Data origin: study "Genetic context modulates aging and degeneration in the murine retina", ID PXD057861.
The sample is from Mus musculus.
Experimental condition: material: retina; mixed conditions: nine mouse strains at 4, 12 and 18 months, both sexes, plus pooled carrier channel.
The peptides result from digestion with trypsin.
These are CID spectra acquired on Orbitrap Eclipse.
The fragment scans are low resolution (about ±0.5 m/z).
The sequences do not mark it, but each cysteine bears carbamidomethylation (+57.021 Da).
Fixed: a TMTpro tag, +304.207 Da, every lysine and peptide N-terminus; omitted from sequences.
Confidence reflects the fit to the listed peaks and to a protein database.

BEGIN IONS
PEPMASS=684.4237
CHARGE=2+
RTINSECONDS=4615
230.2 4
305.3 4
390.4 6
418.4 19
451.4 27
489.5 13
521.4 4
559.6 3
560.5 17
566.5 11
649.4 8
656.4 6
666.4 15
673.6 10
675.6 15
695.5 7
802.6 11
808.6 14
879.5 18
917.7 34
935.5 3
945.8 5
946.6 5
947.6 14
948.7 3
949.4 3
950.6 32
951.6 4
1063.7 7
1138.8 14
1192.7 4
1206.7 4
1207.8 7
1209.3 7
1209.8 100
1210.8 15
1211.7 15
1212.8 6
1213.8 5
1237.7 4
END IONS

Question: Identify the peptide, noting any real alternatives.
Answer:
1. LAALEDK (confidence 0.99)

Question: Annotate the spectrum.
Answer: 451.4 is y1; 566.5 is y2; 695.5 is y3; 808.6 is y4; 879.5 is y5; 950.6 is y6; 418.4 is b1; 489.5 is b2; 560.5 is b3; 673.6 is b4; 802.6 is b5; 917.7 is b6; 390.4 is a1; 675.6 is parent-H2O^2; 951.6 is y6 13C

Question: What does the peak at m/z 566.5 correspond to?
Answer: m/z 566.5, ion y2, the last 2 residues (DK), charge 1+.

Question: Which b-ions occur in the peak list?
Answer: b1, b2, b3, b4, b5 and b6.